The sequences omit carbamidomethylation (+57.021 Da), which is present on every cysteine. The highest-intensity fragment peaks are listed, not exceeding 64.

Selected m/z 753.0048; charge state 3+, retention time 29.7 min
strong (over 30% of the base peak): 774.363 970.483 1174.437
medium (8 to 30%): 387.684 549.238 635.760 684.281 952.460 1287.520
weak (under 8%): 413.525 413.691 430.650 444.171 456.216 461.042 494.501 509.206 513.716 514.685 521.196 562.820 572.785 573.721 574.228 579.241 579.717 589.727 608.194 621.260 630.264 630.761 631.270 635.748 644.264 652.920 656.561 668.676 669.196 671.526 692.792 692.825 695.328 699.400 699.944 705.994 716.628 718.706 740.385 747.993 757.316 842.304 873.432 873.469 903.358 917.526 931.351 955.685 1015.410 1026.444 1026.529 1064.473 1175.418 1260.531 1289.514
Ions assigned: 774.363 is y7, 387.684 is y7++, 873.432 is y8, 970.483 is y9, 1064.473 is y19++, 931.351 is b8, 1174.437 is b10, 1287.520 is b11, 644.264 is b11++, 692.792 is b12++, 608.194 is b5-H2O, 842.304 is b7-H2O, 514.685 is b9-NH3++, 635.748 is b11-NH3++, 684.281 is b12-NH3++, 903.358 is a8, 444.171 is internal-DEQA, 549.238 is internal-PHANE
Suggested sequence: EDDEHPHANEIPVPSDEQAK
Conf.: strong, 90%
Mods: none
Precursor error: -0.2 ppm
Share of listed intensity explained: 58%
Precursor neutral mass: 2255.993 Da

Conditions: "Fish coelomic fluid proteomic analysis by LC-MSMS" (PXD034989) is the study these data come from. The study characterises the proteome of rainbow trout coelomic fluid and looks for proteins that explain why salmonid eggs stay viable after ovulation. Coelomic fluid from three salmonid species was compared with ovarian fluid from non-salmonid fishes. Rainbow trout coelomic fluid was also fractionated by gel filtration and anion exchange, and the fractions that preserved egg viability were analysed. The enzyme used for digestion was trypsin. Instrument: timsTOF Pro.